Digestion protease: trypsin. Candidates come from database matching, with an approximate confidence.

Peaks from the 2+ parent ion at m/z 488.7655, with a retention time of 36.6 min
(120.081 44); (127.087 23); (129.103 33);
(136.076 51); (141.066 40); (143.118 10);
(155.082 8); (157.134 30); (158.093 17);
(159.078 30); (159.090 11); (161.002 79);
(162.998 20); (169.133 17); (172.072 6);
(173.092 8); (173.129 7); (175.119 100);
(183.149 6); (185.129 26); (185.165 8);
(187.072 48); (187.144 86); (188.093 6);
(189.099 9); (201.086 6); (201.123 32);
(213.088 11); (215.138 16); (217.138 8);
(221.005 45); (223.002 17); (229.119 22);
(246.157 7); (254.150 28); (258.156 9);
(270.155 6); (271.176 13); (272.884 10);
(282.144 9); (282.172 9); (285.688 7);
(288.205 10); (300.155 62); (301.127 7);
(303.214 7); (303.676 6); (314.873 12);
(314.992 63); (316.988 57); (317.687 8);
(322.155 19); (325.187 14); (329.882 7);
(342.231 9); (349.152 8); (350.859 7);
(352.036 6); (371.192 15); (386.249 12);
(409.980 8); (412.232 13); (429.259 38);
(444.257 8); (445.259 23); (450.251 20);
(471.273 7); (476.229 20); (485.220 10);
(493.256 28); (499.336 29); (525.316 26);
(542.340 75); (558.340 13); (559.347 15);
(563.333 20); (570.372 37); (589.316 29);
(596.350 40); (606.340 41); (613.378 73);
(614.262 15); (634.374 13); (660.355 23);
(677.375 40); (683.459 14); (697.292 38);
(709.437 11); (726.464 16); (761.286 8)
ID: ADLALK(carb)M(ox)R, 0.90
Modifications: carbamylation on K6 and oxidation on M7
Monoisotopic mass: 975.5172 Da
Precursor error: -0.7 ppm
Backbone bonds with an ion: 6 of 7
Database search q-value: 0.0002
Protein: WD repeat-containing protein 35 (PTSG_05546, F2UBI5)
Species: Salpingoeca rosetta
Precursor neutral mass: 975.516 Da
Annotated peaks: 175.12 y1, 322.16 y2, 493.26 y3, 606.34 y4, 303.68 y4++, 677.38 y5, 187.07 b2, 300.16 b3, 371.19 b4, 158.09 y1-NH3, 258.16 y2-CH4SO, 429.26 y3-CH4SO, 476.23 y3-NH3, 542.34 y4-CH4SO, 589.32 y4-NH3, 613.38 y5-CH4SO, 660.36 y5-NH3, 726.46 y6-CH4SO, 282.14 b3-H2O, 159.08 a2